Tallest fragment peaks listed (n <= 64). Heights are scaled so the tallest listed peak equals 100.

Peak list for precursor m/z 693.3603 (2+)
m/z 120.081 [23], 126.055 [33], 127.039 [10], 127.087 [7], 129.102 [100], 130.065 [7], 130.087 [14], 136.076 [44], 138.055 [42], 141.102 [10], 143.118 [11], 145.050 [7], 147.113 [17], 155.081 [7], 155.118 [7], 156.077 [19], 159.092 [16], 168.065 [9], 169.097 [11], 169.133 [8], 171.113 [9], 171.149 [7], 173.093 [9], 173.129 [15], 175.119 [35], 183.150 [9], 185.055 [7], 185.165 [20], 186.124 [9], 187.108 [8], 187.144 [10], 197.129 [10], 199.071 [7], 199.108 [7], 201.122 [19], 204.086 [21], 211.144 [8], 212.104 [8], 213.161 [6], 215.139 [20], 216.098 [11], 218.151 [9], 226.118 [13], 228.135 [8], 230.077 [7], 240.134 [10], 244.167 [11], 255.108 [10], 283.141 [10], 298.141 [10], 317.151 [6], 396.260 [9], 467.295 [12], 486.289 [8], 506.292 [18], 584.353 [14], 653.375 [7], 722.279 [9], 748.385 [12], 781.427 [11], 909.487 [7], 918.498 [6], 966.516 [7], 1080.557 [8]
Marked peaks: 186.124 = b2, 396.260 = b4, 467.295 = b5, 653.375 = b6, 781.427 = b7, 909.487 = b8, 966.516 = b9, 1080.557 = b10, 187.108 = y2-H2O, 169.097 = b2-NH3, 159.092 = imm(W)
Rank 1: KGPIAWQQGNTVS
Posterior probability: 0.90
PTMs: none | Observed mass: 1384.706 Da | Termini: one end was not made by the enzyme

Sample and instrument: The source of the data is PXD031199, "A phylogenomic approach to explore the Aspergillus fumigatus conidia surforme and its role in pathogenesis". Trypsin shaving of the conidial surface of four Aspergillus species (A. fumigatus, A. fischeri, A. oerlinghausenensis, A. lentulus) in resting and swollen (4 h germinated) conidia. The aim is to find surface proteins unique to A. fumigatus. Three biological replicates per species. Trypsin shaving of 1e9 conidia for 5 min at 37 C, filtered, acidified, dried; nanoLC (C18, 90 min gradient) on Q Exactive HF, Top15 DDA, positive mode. The sample: material: conidial surface peptides (trypsin shaving); medium: potato dextrose agar. Proteins were digested with trypsin. The mass spectrometer used for acquisition was Q Exactive HF.